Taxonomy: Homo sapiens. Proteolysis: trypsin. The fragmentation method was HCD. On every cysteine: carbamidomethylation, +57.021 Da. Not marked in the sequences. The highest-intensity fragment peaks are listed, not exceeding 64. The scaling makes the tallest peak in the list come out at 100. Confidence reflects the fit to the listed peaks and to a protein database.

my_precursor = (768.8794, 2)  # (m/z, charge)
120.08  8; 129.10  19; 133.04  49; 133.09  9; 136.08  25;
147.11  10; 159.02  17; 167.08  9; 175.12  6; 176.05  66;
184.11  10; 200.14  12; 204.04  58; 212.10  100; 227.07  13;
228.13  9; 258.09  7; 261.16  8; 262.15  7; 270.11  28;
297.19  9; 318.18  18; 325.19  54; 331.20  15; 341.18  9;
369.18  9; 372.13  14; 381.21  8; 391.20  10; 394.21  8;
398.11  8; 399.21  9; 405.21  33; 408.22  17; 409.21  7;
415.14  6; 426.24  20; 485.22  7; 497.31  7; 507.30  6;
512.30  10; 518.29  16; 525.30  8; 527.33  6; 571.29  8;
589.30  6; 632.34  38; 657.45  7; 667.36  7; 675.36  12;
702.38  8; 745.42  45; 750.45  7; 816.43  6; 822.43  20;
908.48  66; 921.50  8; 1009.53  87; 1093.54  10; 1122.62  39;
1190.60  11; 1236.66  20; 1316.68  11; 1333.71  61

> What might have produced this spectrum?
(carb)-CPNLTYLNLSGNK - 99%

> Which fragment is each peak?
y1-H2O at 129.10, immonium C(cam) at 133.04, immonium Y at 136.08, y1 at 147.11, a1 at 176.05, int. PN-CO at 184.11, int. NL-CO at 200.14, b1 at 204.04, int. PN at 212.10, int. NL at 228.13, y2 at 261.16, y3 at 318.18, int. PNL at 325.19, int. YLN at 391.20, b3-NH3 at 398.11, y4 at 405.21, b3 at 415.14, int. PNLT at 426.24, y5 at 518.29, int. PNLTY at 589.30, y6 at 632.34, y12^2 at 667.36, int. PNLTYL at 702.38, y7 at 745.42, y8 at 908.48, y9 at 1009.53, y10 at 1122.62, y11 at 1236.66, y12-NH3 at 1316.68, y12 at 1333.71

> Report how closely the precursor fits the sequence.
Calc. m/z 768.8774, error +2.6 ppm.

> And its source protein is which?
Acidic leucine-rich nuclear phosphoprotein 32 family member E (ANP32E, Q9BTT0), residues 87 to 99.

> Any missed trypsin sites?
Zero.